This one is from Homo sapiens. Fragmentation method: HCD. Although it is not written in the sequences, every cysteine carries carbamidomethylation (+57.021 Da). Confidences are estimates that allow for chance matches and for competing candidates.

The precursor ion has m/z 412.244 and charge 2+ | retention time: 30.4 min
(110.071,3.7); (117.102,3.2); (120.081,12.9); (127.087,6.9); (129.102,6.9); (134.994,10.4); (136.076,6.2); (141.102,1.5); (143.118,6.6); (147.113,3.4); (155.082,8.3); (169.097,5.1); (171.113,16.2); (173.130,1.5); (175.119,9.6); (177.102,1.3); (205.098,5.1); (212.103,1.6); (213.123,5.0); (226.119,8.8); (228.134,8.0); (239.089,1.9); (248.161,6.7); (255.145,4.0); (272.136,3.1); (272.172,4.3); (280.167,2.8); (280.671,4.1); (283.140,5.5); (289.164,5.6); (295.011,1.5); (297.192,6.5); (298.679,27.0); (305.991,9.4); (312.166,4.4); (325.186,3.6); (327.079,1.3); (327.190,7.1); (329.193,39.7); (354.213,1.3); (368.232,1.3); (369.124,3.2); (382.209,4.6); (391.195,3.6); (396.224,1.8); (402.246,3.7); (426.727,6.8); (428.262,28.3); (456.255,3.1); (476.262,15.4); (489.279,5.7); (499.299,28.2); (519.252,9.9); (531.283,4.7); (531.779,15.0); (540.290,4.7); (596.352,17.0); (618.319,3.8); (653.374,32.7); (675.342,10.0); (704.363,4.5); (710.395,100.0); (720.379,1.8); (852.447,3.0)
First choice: LGGPAVGPR
Estimated confidence: near certain, 99%
Other candidates: none
Modifications: none
Calculated monoisotopic mass: 822.4712 Da
Share of listed intensity explained: 66%
Marked peaks: internal GP-CO at 127.087, internal PA-CO at 141.102, a2 at 143.118, internal GP at 155.082, internal PA at 169.097, b2 at 171.113, y1 at 175.119, internal GGP at 212.103, internal GPA at 226.119, b3 at 228.134, y2-NH3 at 255.145, y2 at 272.172, internal GGPA at 283.140, a4 at 297.192, y6++ at 298.679, y3-NH3 at 312.166, b4 at 325.186, y7++ at 327.190, y3 at 329.193, a5 at 368.232, b5 at 396.224, y4 at 428.262, y5 at 499.299, y6 at 596.352, y7 at 653.374, y8 at 710.395